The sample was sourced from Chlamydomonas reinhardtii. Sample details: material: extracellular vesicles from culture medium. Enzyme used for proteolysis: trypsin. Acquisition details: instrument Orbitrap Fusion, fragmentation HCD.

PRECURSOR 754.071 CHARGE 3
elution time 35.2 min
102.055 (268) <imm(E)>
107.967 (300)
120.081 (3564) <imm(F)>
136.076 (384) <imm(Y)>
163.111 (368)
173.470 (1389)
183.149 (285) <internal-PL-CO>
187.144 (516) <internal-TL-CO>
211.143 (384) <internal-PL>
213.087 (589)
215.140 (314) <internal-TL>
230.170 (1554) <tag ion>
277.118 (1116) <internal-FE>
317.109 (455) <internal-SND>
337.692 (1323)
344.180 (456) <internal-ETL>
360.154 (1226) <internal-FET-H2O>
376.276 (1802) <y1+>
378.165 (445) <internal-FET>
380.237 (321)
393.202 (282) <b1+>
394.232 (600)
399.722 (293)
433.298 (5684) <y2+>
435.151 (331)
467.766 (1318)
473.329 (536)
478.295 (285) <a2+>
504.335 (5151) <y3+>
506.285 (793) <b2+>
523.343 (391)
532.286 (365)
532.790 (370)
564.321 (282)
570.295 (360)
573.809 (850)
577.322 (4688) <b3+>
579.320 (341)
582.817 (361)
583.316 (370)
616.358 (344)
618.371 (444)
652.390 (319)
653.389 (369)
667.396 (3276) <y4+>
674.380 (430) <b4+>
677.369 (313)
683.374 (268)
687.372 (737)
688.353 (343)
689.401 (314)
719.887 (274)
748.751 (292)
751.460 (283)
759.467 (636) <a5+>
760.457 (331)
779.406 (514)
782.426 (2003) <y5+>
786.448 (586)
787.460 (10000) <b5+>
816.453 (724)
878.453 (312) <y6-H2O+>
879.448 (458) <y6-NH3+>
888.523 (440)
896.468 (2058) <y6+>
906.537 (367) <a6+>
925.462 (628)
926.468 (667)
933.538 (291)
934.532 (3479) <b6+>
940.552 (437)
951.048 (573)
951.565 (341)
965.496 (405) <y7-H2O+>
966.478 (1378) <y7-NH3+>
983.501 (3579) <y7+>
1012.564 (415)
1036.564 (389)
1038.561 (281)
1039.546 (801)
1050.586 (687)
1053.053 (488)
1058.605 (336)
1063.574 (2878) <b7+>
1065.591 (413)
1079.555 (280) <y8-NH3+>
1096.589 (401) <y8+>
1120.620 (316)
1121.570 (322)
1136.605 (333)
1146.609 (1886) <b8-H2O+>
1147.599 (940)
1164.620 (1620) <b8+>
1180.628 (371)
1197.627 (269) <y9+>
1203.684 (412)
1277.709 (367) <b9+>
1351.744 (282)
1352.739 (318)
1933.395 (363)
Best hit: [TMT6plex]-M[Dioxidation]IAPLFETLSNDYAGK[TMT6plex]
Posterior probability: 0.90
Alternative assignments: none
Modifications: a TMT 6/10/11-plex tag on the N-terminus, dioxidation on M1 and a TMT 6/10/11-plex tag on K16
Elemental formula: C96[13C]8H164N20[15N]2O31S
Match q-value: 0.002
Protein's organism: Chlamydomonas reinhardtii
Precursor neutral mass: 2259.191 Da
Residues the ladder does not order: none